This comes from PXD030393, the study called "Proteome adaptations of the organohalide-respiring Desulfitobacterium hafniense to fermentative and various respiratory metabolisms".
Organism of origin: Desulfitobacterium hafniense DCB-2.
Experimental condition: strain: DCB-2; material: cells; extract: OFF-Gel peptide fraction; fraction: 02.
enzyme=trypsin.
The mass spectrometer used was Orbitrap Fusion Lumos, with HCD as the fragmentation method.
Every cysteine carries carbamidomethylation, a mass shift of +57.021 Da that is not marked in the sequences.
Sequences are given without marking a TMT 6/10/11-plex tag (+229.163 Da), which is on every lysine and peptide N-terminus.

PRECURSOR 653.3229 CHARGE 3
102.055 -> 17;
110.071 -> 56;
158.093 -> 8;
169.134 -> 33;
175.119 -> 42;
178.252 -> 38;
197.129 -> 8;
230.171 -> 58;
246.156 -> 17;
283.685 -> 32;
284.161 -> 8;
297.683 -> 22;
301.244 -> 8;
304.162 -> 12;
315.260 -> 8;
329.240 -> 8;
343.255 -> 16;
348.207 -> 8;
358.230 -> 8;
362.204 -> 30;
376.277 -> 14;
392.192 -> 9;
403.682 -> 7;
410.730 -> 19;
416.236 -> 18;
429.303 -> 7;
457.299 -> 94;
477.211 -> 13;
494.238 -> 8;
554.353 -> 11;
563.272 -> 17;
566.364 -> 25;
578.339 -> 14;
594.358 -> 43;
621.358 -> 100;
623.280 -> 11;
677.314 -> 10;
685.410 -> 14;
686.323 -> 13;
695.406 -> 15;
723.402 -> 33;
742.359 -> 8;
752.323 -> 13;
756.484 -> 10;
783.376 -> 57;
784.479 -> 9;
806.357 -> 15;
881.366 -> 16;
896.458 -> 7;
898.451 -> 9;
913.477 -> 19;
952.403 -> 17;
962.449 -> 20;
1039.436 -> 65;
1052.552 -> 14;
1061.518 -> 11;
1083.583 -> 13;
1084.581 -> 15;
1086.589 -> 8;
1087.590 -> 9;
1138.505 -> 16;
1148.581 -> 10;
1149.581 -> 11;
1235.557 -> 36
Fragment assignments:
| m/z | ion |
|---|---|
| 175.119 | y1 |
| 304.162 | y2 |
| 494.238 | y3 |
| 623.280 | y4 |
| 752.323 | y5 |
| 881.366 | y6 |
| 952.403 | y7 |
| 1039.436 | y8 |
| 1138.505 | y9 |
| 1235.557 | y10 |
| 343.255 | b1 |
| 457.299 | b2 |
| 594.358 | b3 |
| 297.683 | b3^2 |
| 723.402 | b4 |
| 362.204 | b4^2 |
| 410.730 | b5^2 |
| 158.093 | y1-17 |
| 477.211 | y3-17 |
| 315.260 | a1 |
| 429.303 | a2 |
| 566.364 | a3 |
| 695.406 | a4 |
| 169.134 | internal PV-28 |
| 197.129 | internal PV |
| 284.161 | internal PVS |
| 102.055 | imm E |
| 110.071 | imm H |
| 230.171 | cleaved tag |
First choice: INHEPVSAEEEW[Trp->Kynurenin]ER 90%
PTMs: oxidation to kynurenine on W12 | Mass error: +4.5 ppm | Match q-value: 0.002 | Protein match: Dihydropteroate synthase (Dhaf_0151, B8FZD6) | Location: 190-203 | Residues whose order the peaks leave open: none